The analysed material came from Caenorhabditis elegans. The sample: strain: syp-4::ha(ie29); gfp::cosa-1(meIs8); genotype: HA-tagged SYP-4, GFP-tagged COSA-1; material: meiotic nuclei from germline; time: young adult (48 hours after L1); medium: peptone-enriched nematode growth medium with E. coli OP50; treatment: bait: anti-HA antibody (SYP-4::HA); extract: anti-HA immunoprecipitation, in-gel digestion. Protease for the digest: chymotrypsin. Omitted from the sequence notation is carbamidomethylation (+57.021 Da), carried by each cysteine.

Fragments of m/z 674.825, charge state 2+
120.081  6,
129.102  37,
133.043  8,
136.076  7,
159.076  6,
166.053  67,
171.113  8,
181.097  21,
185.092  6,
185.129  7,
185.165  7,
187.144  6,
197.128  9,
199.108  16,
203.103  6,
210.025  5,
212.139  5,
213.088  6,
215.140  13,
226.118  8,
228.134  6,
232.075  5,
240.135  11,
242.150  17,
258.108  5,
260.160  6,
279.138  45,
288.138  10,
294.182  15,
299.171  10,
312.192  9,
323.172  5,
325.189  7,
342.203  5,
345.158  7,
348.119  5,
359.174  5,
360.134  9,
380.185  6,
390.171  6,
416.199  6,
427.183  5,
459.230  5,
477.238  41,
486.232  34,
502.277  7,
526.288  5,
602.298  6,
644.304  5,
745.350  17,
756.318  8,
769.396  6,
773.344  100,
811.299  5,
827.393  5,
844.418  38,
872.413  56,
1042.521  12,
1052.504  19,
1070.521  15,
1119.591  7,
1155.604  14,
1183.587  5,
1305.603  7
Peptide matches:
1. RDVDGTEVPTLM(ox): high, 99%
Elemental formula: C55H93N15O22S | Calculated monoisotopic mass: 1347.6340 Da | Protein: Translationally-controlled tumor protein homolog (tct-1, Q93573) | Measured neutral mass: 1347.635 Da | Residues whose order the peaks leave open: R1-D4, G5-T6
Interpreted peaks:
159.076,internal GT
166.053,y1
171.113,internal PT-CO
181.097,internal PT-H2O
197.128,internal VP
199.108,internal PT
215.140,y2-CH4SO
279.138,y2
294.182,internal PTL-H2O
312.192,internal PTL
380.185,y3
459.230,y4-H2O
477.238,y4
486.232,b4
644.304,b6
745.350,a7
756.318,b7-NH3
773.344,b7
844.418,a8
872.413,b8
1042.521,a10
1052.504,b10-H2O
1070.521,b10
1155.604,a11
1183.587,b11